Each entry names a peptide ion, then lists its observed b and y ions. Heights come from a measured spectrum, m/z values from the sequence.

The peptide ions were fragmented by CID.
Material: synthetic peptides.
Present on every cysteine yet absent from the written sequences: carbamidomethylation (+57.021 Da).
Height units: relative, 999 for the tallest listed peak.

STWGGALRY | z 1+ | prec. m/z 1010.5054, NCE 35
pico 338.182 intens. 20 = y2
pico 375.166 intens. 4 = b3
pico 432.188 intens. 5 = b4
pico 451.266 intens. 23 = y3
pico 489.209 intens. 9 = b5
pico 522.303 intens. 14 = y4
pico 560.246 intens. 47 = b6
pico 579.325 intens. 39 = y5
pico 636.346 intens. 46 = y6
pico 673.330 intens. 44 = b7
pico 822.426 intens. 99 = y7
pico 829.432 intens. 999 = b8
pico 923.473 intens. 18 = y8

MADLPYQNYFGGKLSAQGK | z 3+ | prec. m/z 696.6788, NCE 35
pico 202.119 intens. 1 = y4^2+
pico 203.085 intens. 11 = b2
pico 204.134 intens. 1 = y2
pico 302.177 intens. 1 = y6^2+
pico 318.112 intens. 148 = b3
pico 332.193 intens. 1 = y3
pico 366.224 intens. 1 = y7^2+
pico 394.735 intens. 1 = y8^2+
pico 403.230 intens. 88 = y4
pico 423.246 intens. 6 = y9^2+
pico 431.196 intens. 79 = b4
pico 490.262 intens. 5 = y5
pico 496.780 intens. 3 = y10^2+
pico 528.249 intens. 6 = b5
pico 578.311 intens. 6 = y11^2+
pico 603.346 intens. 4 = y6
pico 635.333 intens. 15 = y12^2+
pico 743.345 intens. 1 = b13^2+
pico 780.894 intens. 33 = y14^2+
pico 788.462 intens. 1 = y8
pico 799.887 intens. 1 = b14^2+
pico 819.371 intens. 3 = b7
pico 829.420 intens. 999 = y15^2+
pico 843.403 intens. 2 = b15^2+
pico 845.484 intens. 3 = y9
pico 885.962 intens. 97 = y16^2+
pico 933.413 intens. 2 = b8
pico 971.462 intens. 2 = b18^2+
pico 978.994 intens. 95 = y18^2+
pico 992.552 intens. 3 = y10
pico 1096.477 intens. 1 = b9
pico 1155.616 intens. 1 = y11
pico 1243.545 intens. 1 = b10
pico 1269.659 intens. 1 = y12
pico 1300.567 intens. 1 = b11
pico 1357.588 intens. 1 = b12
pico 1397.717 intens. 1 = y13
pico 1560.781 intens. 1 = y14
pico 1685.799 intens. 1 = b15

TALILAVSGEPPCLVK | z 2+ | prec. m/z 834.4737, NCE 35
pico 246.181 intens. 4 = y2
pico 286.176 intens. 6 = b3
pico 359.265 intens. 22 = y3
pico 399.260 intens. 11 = b4
pico 450.236 intens. 1 = y8^2+
pico 512.344 intens. 18 = b5
pico 519.296 intens. 9 = y4
pico 543.287 intens. 2 = y10^2+
pico 583.381 intens. 58 = b6
pico 616.349 intens. 22 = y5
pico 635.347 intens. 4 = y12^2+
pico 682.450 intens. 141 = b7
pico 691.889 intens. 3 = y13^2+
pico 713.401 intens. 999 = y6
pico 748.431 intens. 4 = y14^2+
pico 769.482 intens. 172 = b8
pico 826.503 intens. 7 = b9
pico 842.444 intens. 72 = y7
pico 899.466 intens. 385 = y8
pico 955.546 intens. 691 = b10
pico 986.498 intens. 263 = y9
pico 1052.599 intens. 15 = b11
pico 1085.566 intens. 94 = y10
pico 1149.651 intens. 22 = b12
pico 1156.603 intens. 55 = y11
pico 1269.687 intens. 31 = y12
pico 1309.682 intens. 36 = b13
pico 1382.771 intens. 2 = y13
pico 1422.766 intens. 40 = b14
pico 1521.834 intens. 131 = b15

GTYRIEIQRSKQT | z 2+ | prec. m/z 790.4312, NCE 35
pico 248.124 intens. 22 = y2
pico 322.140 intens. 13 = b3
pico 374.209 intens. 11 = y6^2+
pico 376.219 intens. 24 = y3
pico 417.229 intens. 18 = b7^2+
pico 463.251 intens. 49 = y4
pico 478.241 intens. 176 = b4
pico 481.259 intens. 3 = b8^2+
pico 495.272 intens. 10 = y8^2+
pico 551.814 intens. 38 = y9^2+
pico 559.309 intens. 316 = b9^2+
pico 591.325 intens. 65 = b5
pico 602.825 intens. 78 = b10^2+
pico 619.352 intens. 118 = y5
pico 629.865 intens. 60 = y10^2+
pico 666.873 intens. 621 = b11^2+
pico 711.397 intens. 95 = y11^2+
pico 720.367 intens. 618 = b6
pico 730.902 intens. 999 = b12^2+
pico 747.411 intens. 148 = y6
pico 833.452 intens. 99 = b7
pico 860.495 intens. 578 = y7
pico 961.510 intens. 141 = b8
pico 989.537 intens. 195 = y8
pico 1102.621 intens. 419 = y9
pico 1117.611 intens. 48 = b9
pico 1204.643 intens. 39 = b10
pico 1258.723 intens. 5 = y10
pico 1332.738 intens. 4 = b11

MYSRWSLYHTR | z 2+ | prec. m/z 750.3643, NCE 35
pico 276.167 intens. 99 = y2
pico 295.111 intens. 79 = b2
pico 345.190 intens. 8 = y5^2+
pico 382.143 intens. 61 = b3
pico 388.706 intens. 9 = y6^2+
pico 406.181 intens. 5 = b6^2+
pico 413.226 intens. 225 = y3
pico 462.723 intens. 3 = b7^2+
pico 481.746 intens. 21 = y7^2+
pico 538.244 intens. 394 = b4
pico 544.255 intens. 9 = b8^2+
pico 559.796 intens. 96 = y8^2+
pico 576.289 intens. 356 = y4
pico 603.312 intens. 188 = y9^2+
pico 612.785 intens. 271 = b9^2+
pico 663.308 intens. 367 = b10^2+
pico 684.844 intens. 53 = y10^2+
pico 689.373 intens. 281 = y5
pico 724.324 intens. 219 = b5
pico 776.405 intens. 591 = y6
pico 811.356 intens. 80 = b6
pico 924.440 intens. 246 = b7
pico 962.484 intens. 999 = y7
pico 1087.503 intens. 660 = b8
pico 1118.585 intens. 7 = y8
pico 1205.617 intens. 6 = y9
pico 1224.562 intens. 254 = b9
pico 1325.609 intens. 216 = b10
pico 1368.681 intens. 3 = y10

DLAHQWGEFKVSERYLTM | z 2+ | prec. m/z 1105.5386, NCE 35
pico 364.190 intens. 1 = y3
pico 437.214 intens. 127 = b4
pico 527.253 intens. 45 = y4
pico 563.800 intens. 4 = y9^2+
pico 565.273 intens. 247 = b5
pico 606.793 intens. 5 = b10^2+
pico 637.334 intens. 11 = y10^2+
pico 656.328 intens. 7 = b11^2+
pico 683.354 intens. 211 = y5
pico 699.844 intens. 8 = b12^2+
pico 701.855 intens. 7 = y11^2+
pico 730.366 intens. 13 = y12^2+
pico 751.352 intens. 197 = b6
pico 764.365 intens. 9 = b13^2+
pico 808.374 intens. 75 = b7
pico 812.397 intens. 87 = y6
pico 823.406 intens. 21 = y13^2+
pico 842.416 intens. 102 = b14^2+
pico 887.435 intens. 87 = y14^2+
pico 899.429 intens. 722 = y7
pico 923.947 intens. 113 = b15^2+
pico 937.416 intens. 204 = b8
pico 955.965 intens. 855 = y15^2+
pico 980.489 intens. 509 = b16^2+
pico 991.483 intens. 184 = y16^2+
pico 998.498 intens. 377 = y8
pico 1031.013 intens. 266 = b17^2+
pico 1048.025 intens. 999 = y17^2+
pico 1084.485 intens. 167 = b9
pico 1126.593 intens. 216 = y9
pico 1212.580 intens. 136 = b10
pico 1273.661 intens. 391 = y10
pico 1311.648 intens. 105 = b11
pico 1398.680 intens. 34 = b12
pico 1402.703 intens. 128 = y11
pico 1459.725 intens. 659 = y12
pico 1527.723 intens. 92 = b13
pico 1645.804 intens. 653 = y13
pico 1683.824 intens. 9 = b14
pico 1773.863 intens. 200 = y14
pico 1846.887 intens. 1 = b15
pico 1910.922 intens. 17 = y15
pico 1959.971 intens. 1 = b16
pico 1981.959 intens. 4 = y16

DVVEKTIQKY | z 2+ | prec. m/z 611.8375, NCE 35
pico 182.081 intens. 30 = y1
pico 215.103 intens. 289 = b2
pico 286.158 intens. 14 = b5^2+
pico 310.176 intens. 351 = y2
pico 314.171 intens. 163 = b3
pico 336.682 intens. 1 = b6^2+
pico 390.734 intens. 48 = y6^2+
pico 393.224 intens. 28 = b7^2+
pico 438.235 intens. 90 = y3
pico 443.214 intens. 123 = b4
pico 455.256 intens. 91 = y7^2+
pico 457.253 intens. 92 = b8^2+
pico 504.790 intens. 999 = y8^2+
pico 521.301 intens. 157 = b9^2+
pico 551.319 intens. 124 = y4
pico 554.324 intens. 412 = y9^2+
pico 571.309 intens. 92 = b5
pico 652.366 intens. 280 = y5
pico 672.356 intens. 107 = b6
pico 780.461 intens. 391 = y6
pico 785.440 intens. 134 = b7
pico 909.504 intens. 432 = y7
pico 913.499 intens. 481 = b8
pico 1008.572 intens. 296 = y8
pico 1041.594 intens. 96 = b9

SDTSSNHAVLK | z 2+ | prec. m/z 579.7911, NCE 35
pico 203.066 intens. 27 = b2
pico 260.197 intens. 110 = y2
pico 284.184 intens. 7 = y5^2+
pico 304.114 intens. 36 = b3
pico 341.206 intens. 9 = y6^2+
pico 359.265 intens. 61 = y3
pico 384.722 intens. 32 = y7^2+
pico 391.146 intens. 12 = b4
pico 428.238 intens. 105 = y8^2+
pico 430.302 intens. 102 = y4
pico 450.196 intens. 18 = b9^2+
pico 478.762 intens. 999 = y9^2+
pico 536.275 intens. 140 = y10^2+
pico 567.361 intens. 233 = y5
pico 592.221 intens. 12 = b6
pico 681.404 intens. 98 = y6
pico 729.280 intens. 60 = b7
pico 768.436 intens. 219 = y7
pico 800.317 intens. 84 = b8
pico 855.468 intens. 223 = y8
pico 899.385 intens. 243 = b9
pico 956.516 intens. 80 = y9
pico 1012.469 intens. 254 = b10
pico 1071.543 intens. 2 = y10

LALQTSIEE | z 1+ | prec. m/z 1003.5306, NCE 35
pico 298.213 intens. 25 = b3
pico 390.187 intens. 17 = y3
pico 426.271 intens. 118 = b4
pico 477.219 intens. 18 = y4
pico 527.319 intens. 182 = b5
pico 578.267 intens. 437 = y5
pico 614.351 intens. 361 = b6
pico 706.325 intens. 238 = y6
pico 727.435 intens. 999 = b7
pico 819.409 intens. 311 = y7
pico 856.477 intens. 826 = b8
pico 890.447 intens. 5 = y8